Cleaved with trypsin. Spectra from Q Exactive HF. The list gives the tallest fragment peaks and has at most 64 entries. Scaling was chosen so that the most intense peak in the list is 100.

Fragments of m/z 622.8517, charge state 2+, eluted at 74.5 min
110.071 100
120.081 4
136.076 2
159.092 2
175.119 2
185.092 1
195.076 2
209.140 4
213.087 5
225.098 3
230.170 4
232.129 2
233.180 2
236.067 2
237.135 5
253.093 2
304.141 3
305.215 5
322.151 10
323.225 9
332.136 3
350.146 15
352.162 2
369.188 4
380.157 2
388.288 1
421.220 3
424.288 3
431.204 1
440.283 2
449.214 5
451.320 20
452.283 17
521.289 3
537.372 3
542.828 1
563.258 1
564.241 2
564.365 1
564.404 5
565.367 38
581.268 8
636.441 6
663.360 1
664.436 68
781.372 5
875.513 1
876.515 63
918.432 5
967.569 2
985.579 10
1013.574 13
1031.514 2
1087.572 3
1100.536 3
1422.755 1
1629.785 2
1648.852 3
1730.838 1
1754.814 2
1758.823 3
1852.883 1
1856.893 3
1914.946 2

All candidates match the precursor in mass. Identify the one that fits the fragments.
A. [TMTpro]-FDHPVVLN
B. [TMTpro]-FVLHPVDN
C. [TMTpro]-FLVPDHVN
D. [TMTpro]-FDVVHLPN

[TMTpro]-FLVPDHVN, option C.

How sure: 95%
Interpreted peaks:
- 232.129: y2
- 369.188: y3
- 581.268: y5
- 452.283: b1
- 565.367: b2
- 664.436: b3
- 876.515: b5
- 1013.574: b6
- 352.162: y3-NH3
- 563.258: y5-H2O
- 564.241: y5-NH3
- 424.288: a1
- 537.372: a2
- 636.441: a3
- 985.579: a6
- 185.092: int. PD-CO
- 209.140: int. HV-CO
- 213.087: int. PD
- 225.098: int. DH-CO
- 237.135: int. HV
- 253.093: int. DH
- 350.146: int. PDH
- 449.214: int. VPDH
- 110.071: Imm-H
- 120.081: Imm-F
- 305.215: cleaved tag